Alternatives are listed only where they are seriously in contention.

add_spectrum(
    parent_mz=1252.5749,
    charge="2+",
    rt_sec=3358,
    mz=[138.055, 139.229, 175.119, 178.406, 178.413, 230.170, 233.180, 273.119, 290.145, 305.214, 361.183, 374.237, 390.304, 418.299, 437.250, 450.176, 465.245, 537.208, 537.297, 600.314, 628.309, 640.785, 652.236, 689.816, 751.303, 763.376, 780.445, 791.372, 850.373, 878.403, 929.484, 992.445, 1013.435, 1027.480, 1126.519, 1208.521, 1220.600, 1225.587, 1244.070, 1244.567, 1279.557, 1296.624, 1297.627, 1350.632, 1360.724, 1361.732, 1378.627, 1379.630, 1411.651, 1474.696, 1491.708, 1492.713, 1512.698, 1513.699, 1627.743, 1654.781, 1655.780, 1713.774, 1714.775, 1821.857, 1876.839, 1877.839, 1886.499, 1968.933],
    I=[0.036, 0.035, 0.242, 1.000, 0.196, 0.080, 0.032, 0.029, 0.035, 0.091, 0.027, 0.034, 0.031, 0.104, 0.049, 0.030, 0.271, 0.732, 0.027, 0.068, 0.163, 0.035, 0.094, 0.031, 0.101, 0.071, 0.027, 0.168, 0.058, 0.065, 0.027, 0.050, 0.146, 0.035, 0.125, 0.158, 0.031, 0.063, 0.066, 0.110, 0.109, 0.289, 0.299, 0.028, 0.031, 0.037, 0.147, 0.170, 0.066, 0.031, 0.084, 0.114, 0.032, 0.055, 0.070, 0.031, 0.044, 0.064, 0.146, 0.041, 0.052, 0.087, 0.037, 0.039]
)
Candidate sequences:
#1 [TMTpro]-C[Carbamidomethyl]YYSNTDAVIYVVDSC[Carbamidomethyl]DR, very high
Theoretical neutral mass: 2503.1320 Da; Precursor error: +1.3 ppm; Intensity explained: 68%; Taxon: Homo sapiens; Stretches of unproven order: none
Peak assignments:
* 175.119 = y1+
* 273.119 = y2-NH3+
* 290.145 = y2+
* 305.214 = tag ion
* 437.250 = a1+
* 450.176 = y3+
* 465.245 = b1+
* 537.208 = y4+
* 600.314 = a2+
* 628.309 = b2+
* 652.236 = y5+
* 751.303 = y6+
* 763.376 = a3+
* 791.372 = b3+
* 850.373 = y7+
* 878.403 = b4+
* 992.445 = b5+
* 1013.435 = y8+
* 1126.519 = y9+
* 1208.521 = b7+
* 1225.587 = y10+
* 1244.070 = parent-NH3++
* 1244.567 = parent-NH3++ M+1
* 1279.557 = b8+
* 1296.624 = y11+
* 1297.627 = y11+ M+1
* 1350.632 = a9+
* 1378.627 = b9+
* 1379.630 = b9+ M+1
* 1411.651 = y12+
* 1474.696 = b10-NH3+
* 1491.708 = b10+
* 1492.713 = b10+ M+1
* 1512.698 = y13+
* 1513.699 = y13+ M+1
* 1654.781 = b11+
* 1655.780 = b11+ M+1
* 1713.774 = y15+
* 1876.839 = y16+
* 1877.839 = y16+ M+1

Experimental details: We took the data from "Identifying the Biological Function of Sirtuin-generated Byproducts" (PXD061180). The sample derives from Homo sapiens. Conditions of this sample: strain: HCT116; material: cell lysate; extract: soluble fraction after 48-58 °C heat gradient; multiplexed treatments: water control, O-acetyl-ADP-ribose, ADP-ribose, nicotinamide, NAD, AMP (1 mM each). Enzymatic digestion was performed using trypsin. Setup: Orbitrap Fusion Lumos, HCD.